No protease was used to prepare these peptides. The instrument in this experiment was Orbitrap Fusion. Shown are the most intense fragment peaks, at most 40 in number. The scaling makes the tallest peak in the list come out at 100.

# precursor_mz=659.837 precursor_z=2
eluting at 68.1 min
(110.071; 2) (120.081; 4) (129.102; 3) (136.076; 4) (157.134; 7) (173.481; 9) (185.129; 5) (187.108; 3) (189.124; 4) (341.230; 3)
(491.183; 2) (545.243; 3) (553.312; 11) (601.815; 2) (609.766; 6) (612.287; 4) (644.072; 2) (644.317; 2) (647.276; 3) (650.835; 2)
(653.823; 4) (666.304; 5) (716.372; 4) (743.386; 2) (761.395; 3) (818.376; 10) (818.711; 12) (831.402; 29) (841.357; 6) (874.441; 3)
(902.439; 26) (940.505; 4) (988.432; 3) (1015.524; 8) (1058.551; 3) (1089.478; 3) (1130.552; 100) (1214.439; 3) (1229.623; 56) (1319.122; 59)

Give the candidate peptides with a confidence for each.
RLAPDYDALDVA [very high]

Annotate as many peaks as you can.
189.124: y2
341.230: b3
553.312: b5
716.372: b6
831.402: b7
902.439: b8
1015.524: b9
1130.552: b10
1229.623: b11
874.441: a8
650.835: precursor-H2O++
157.134: int LA-CO
185.129: int LA
491.183: int PDYD
136.076: imm Y

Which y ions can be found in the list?
y2.

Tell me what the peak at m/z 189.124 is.
Ion y2 is the peak at m/z 189.124: the last 2 residues (VA), charge 1+.